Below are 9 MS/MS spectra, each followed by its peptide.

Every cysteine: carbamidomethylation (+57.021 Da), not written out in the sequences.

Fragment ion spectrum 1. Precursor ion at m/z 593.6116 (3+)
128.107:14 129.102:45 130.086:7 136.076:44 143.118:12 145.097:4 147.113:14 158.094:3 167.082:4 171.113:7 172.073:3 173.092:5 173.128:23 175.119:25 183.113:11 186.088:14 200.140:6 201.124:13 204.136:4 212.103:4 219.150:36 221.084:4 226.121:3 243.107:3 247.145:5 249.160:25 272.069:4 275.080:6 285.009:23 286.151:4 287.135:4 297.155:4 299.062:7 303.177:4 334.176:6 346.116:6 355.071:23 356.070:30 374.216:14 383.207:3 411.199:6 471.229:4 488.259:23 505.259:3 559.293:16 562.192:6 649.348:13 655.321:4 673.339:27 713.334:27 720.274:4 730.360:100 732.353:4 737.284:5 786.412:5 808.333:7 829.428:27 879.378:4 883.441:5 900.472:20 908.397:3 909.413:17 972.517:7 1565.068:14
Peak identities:
175.119  y1
303.177  y2
374.216  y3
488.259  y4
559.293  y5
673.339  y6
730.360  y7
829.428  y8
900.472  y9
247.145  b2
334.176  b3
737.284  b6
808.333  b7
879.378  b8
158.094  y1-17
286.151  y2-17
471.229  y4-17
713.334  y7-17
883.441  y9-17
720.274  b6-17
219.150  a2
143.118  internal AV-28
171.113  internal AV
172.073  internal GN
186.088  internal NA
275.080  internal CN
346.116  internal CNA
Assignment: VFSECNAAAVGNANAQR
Estimated confidence: high
Monoisotopic mass: 1777.8166 Da
Matched intensity: 50%
Order taken from the database: V1-F2, E4-N6

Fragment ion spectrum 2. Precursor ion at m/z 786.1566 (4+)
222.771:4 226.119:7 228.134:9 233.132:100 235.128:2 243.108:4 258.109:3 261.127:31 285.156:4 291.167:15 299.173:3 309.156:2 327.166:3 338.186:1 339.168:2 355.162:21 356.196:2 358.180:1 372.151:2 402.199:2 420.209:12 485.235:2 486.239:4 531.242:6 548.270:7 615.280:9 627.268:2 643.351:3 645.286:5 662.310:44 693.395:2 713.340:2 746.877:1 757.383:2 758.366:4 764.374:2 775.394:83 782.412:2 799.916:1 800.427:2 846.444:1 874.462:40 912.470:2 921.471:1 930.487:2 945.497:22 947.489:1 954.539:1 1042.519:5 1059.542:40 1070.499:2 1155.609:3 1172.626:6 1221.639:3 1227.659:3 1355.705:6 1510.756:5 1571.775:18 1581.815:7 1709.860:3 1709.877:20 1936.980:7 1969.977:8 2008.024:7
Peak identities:
291.167  y3
420.209  y4
548.270  y5
662.310  y6
775.394  y7
874.462  y8
945.497  y9
1059.542  y10
1172.626  y11
261.127  b2
358.180  b3
486.239  b5
615.280  b6
921.471  b18^2
1969.977  b19
402.199  y4-18
531.242  y5-17
645.286  y6-17
757.383  y7-18
758.366  y7-17
1042.519  y10-17
1155.609  y11-17
1355.705  y26-17^2
912.470  b18-18^2
233.132  a2
226.119  internal PGA
228.134  internal IN
243.108  internal NQ
258.109  internal QE
285.156  internal NAV
299.173  internal INA
355.162  internal PGAE
356.196  internal QIN
372.151  internal NQE
485.235  internal INQE
Assignment: M(ox)LPGAEPLKKGDEVSTTAQINAVINQESGK
Estimated confidence: fairly high
Monoisotopic mass: 3140.6023 Da
Matched intensity: 82%
Order taken from the database: M1-L2, G4-A5, P7-A18, S28-K30

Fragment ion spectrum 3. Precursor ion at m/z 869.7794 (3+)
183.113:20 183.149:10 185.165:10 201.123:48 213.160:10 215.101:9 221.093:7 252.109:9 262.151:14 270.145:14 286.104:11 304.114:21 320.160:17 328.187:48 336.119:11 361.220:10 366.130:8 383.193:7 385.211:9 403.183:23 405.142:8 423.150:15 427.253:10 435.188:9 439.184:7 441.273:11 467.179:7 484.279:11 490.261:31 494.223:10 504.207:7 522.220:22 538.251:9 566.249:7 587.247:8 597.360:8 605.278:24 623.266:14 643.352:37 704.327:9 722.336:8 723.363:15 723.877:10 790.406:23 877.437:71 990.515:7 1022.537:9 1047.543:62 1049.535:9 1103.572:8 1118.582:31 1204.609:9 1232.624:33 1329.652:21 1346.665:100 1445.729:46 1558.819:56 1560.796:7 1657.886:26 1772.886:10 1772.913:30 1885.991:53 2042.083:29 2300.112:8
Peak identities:
262.151  y2
361.220  y3
490.261  y4
790.406  y7
877.437  y8
990.515  y9
1047.543  y10
1118.582  y11
1232.624  y12
1346.665  y13
1445.729  y14
723.363  y14^2
1558.819  y15
1657.886  y16
1772.913  y17
1885.991  y18
2042.083  y20
201.123  b2
403.183  b4
566.249  b5
623.266  b6
722.336  b7
1560.796  b15
183.113  b2-18
270.145  b3-18
704.327  b7-18
538.251  a5
185.165  internal VL-28
213.160  internal VL
215.101  internal DV
221.093  internal YG
286.104  internal TSD-18
304.114  internal TSD
320.160  internal YGV
328.187  internal VLD
336.119  internal DYG
366.130  internal SDY
385.211  internal GVLD
423.150  internal SDYG
427.253  internal VLDV
435.188  internal DYGV
441.273  internal LDVL
467.179  internal TSDY
Assignment: VTSDYGVLDVLVNNAGISGKDEVSR
Estimated confidence: high
Monoisotopic mass: 2606.3188 Da
Matched intensity: 80%
Order taken from the database: V1-T2, S3-D4, G19-D21, S24-R25

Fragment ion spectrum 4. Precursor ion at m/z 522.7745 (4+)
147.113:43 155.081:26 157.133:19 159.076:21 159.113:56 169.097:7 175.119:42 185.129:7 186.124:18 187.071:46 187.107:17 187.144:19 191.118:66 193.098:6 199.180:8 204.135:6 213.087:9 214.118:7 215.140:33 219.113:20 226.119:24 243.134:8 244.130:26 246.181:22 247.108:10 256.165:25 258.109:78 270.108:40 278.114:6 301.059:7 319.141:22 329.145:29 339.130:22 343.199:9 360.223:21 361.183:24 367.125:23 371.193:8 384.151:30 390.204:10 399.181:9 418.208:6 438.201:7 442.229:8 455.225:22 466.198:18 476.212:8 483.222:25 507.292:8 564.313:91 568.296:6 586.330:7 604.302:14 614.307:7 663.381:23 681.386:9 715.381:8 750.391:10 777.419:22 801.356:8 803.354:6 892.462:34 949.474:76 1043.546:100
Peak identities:
175.119  y1
361.183  y3
604.302  y5
1043.546  y10
586.330  y11^2
750.391  y15^2
219.113  b2
476.212  b5
191.118  a2
214.118  internal AAA
226.119  internal AAT-18
244.130  internal AAT
256.165  internal AAL
258.109  internal ADA
329.145  internal ADAA
343.199  internal VKD
371.193  internal DAAL
Assignment: FADAALAAADKPAATVKDADR
Estimated confidence: fairly high
Monoisotopic mass: 2087.0647 Da
Matched intensity: 34%
Order taken from the database: F1-A2, D3-A5, A7-D10, P12-V16, K17-D18, A19-D20

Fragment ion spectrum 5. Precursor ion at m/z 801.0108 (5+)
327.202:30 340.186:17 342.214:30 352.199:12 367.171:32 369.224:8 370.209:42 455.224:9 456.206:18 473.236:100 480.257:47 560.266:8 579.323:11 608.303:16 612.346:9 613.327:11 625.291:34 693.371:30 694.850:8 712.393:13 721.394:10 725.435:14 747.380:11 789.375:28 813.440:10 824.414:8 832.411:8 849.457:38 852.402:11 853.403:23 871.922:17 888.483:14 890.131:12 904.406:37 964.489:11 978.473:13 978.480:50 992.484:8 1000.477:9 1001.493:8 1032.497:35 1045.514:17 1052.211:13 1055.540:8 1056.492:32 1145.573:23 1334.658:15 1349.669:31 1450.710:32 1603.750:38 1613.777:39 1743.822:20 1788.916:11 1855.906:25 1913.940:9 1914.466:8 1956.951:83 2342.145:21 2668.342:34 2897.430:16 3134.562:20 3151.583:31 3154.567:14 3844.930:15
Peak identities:
473.236  y4
789.375  y7
904.406  y8
1032.497  y9
1145.573  y10
1349.669  y12
1450.710  y13
1613.777  y14
871.922  y15^2
1855.906  y16
1956.951  y17
2342.145  y21
2668.342  y24
1334.658  y24^2
890.131  y24^3
2897.430  y27
3844.930  y36
370.209  b4
721.394  b7
849.457  b8
455.224  y4-18
456.206  y4-17
3134.562  y30-18
1913.940  y36-18^2
1914.466  y36-17^2
352.199  b4-18
608.303  b13-17^2
964.489  b20-18^2
342.214  a4
327.202  internal NVI
367.171  internal THQ
480.257  internal ITHQ
613.327  internal PTKGQT
Assignment: GVNVITHQPGTGATPTKGQTVTIEYTGFLKDTSQPDNK
Estimated confidence: fairly high
Monoisotopic mass: 4000.0178 Da
Matched intensity: 64%
Order taken from the database: G1-V2, N3-V4, I5-H7, P9-T11, G12-T14, P15-K17, G18-V21, G27-F28, T32-Q34, P35-K38

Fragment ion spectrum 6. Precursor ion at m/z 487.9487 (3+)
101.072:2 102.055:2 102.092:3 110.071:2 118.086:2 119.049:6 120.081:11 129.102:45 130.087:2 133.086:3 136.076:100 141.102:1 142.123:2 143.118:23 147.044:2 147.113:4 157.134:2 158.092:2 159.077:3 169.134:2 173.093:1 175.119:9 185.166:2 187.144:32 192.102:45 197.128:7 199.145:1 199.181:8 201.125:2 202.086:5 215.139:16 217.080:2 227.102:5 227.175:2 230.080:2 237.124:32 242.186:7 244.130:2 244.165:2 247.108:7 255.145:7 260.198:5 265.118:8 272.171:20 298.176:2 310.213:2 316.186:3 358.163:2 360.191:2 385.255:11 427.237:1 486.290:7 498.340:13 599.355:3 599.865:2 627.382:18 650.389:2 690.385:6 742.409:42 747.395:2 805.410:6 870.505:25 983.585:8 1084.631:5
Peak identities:
175.119  y1
272.171  y2
385.255  y3
498.340  y4
627.382  y5
742.409  y6
870.505  y7
983.585  y8
1084.631  y9
265.118  b2
158.092  y1-17
255.145  y2-17
427.237  y7-17^2
247.108  b2-18
360.191  b3-18
237.124  a2
187.144  internal TL-28
197.128  internal TL-18
199.181  internal IL-28
215.139  internal TL
227.175  internal IL
242.186  internal LK
244.130  internal KD
298.176  internal TLT-18
316.186  internal TLT
358.163  internal DEI
102.055  imm(E)
136.076  imm(Y)
Assignment: YTLTLKDEILPR
Estimated confidence: high
Monoisotopic mass: 1460.8239 Da
Matched intensity: 65%
Order taken from the database: Y1-T2

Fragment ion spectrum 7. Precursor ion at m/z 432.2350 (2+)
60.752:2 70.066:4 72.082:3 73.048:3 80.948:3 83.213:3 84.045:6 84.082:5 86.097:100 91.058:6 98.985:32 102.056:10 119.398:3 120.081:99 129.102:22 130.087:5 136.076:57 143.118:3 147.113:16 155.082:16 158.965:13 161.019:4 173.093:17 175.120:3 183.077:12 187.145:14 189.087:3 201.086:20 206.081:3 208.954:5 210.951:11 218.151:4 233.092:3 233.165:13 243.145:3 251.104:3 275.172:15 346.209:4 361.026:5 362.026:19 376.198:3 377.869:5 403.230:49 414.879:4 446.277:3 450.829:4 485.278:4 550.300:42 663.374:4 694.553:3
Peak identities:
147.113  y1
218.151  y2
275.172  y3
346.209  y4
403.230  y5
550.300  y6
201.086  b2
129.102  y1-18
130.087  y1-17
183.077  b2-18
102.056  a1
173.093  a2
84.045  imm(E-18)
84.082  imm(K-17)
86.097  imm(L/I)
120.081  imm(F)
Assignment: EALFGAGAK
Estimated confidence: high
Monoisotopic mass: 862.4549 Da
Matched intensity: 62%
Order taken from the database: E1-A2

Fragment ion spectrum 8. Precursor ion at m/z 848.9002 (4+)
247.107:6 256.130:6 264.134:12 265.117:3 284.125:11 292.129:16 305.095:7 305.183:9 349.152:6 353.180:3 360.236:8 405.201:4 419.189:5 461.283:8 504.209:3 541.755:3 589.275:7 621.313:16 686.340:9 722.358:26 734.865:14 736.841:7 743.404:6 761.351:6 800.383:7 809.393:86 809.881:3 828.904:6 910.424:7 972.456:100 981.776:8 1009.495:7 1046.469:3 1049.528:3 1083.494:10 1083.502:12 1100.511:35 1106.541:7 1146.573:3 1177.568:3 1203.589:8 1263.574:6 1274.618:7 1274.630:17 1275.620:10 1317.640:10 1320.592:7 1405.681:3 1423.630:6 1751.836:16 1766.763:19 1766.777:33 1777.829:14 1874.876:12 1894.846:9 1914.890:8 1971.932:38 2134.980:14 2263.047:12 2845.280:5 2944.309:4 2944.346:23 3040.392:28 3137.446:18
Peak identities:
360.236  y3
461.283  y4
621.313  y5
722.358  y6
809.393  y7
405.201  y7^2
972.456  y8
1100.511  y9
1263.574  y10
1320.592  y11
1766.777  y15
1894.846  y17
1423.630  y26^2
981.776  y27^3
3040.392  y28
3137.446  y29
1046.469  y29^3
256.130  b3
353.180  b4
1083.494  y9-17
541.755  y9-18^2
264.134  internal YQ-28
284.125  internal PEG
292.129  internal YQ
349.152  internal GYQ
504.209  internal PEGYG
Assignment: SAPPPPPSGIQQFGHGAPEGYGYQYSTCTGKR
Estimated confidence: fairly high
Monoisotopic mass: 3391.5680 Da
Matched intensity: 57%
Order taken from the database: S1-P3, P7-H15, G16-A17, P18-Y21, G30-R32

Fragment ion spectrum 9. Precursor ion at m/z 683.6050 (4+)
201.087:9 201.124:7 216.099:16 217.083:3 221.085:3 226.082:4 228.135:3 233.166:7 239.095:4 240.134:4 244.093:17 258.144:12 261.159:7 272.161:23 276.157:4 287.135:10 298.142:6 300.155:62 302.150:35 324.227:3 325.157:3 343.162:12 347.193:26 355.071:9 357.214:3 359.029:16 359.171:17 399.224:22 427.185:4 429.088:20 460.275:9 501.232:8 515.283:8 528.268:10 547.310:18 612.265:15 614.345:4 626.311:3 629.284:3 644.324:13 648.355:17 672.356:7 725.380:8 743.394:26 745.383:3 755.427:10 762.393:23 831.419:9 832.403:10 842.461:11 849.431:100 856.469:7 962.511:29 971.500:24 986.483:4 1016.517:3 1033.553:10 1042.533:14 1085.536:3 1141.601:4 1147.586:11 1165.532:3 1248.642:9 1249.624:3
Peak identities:
276.157  y2
347.193  y3
460.275  y4
547.310  y5
648.355  y6
762.393  y7
849.431  y8
962.511  y9
1033.553  y10
1147.586  y11
1248.642  y12
201.087  b2
300.155  b3
399.224  b4
528.268  b5
755.427  b7
856.469  b8
971.500  b9
1042.533  b10
1141.601  b11
258.144  y2-18
745.383  y7-17
831.419  y8-18
832.403  y8-17
1016.517  y10-17
272.161  a3
201.124  internal VT
216.099  internal TN
217.083  internal TD
228.135  internal VQ
244.093  internal QD
287.135  internal TNA
343.162  internal VQD
357.214  internal VEK
Assignment: (ac)-SAVVEKVTDAVQDVTNALSNTSIAEK
Estimated confidence: high
Monoisotopic mass: 2730.3923 Da
Matched intensity: 68%
Order taken from the database: S1-A2, K6-V7, Q12-V14, E25-K26

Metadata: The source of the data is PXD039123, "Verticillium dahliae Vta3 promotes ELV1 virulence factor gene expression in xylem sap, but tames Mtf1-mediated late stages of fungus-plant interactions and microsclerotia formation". Sample: Verticillium dahliae JR2. Mycelium grown 5 days in potato dextrose medium; protein extraction, GFP-Trap agarose pull-down, chloroform-methanol extraction, trypsin digest with RapiGest, StageTip cleanup; nanoLC-MS/MS on Q Exactive HF (HCD), MaxQuant/Perseus label-free analysis. Digestion: trypsin. The data come from Q Exactive HF. Multiply charged fragments may be listed at their singly charged m/z, since the data were charge-deconvoluted.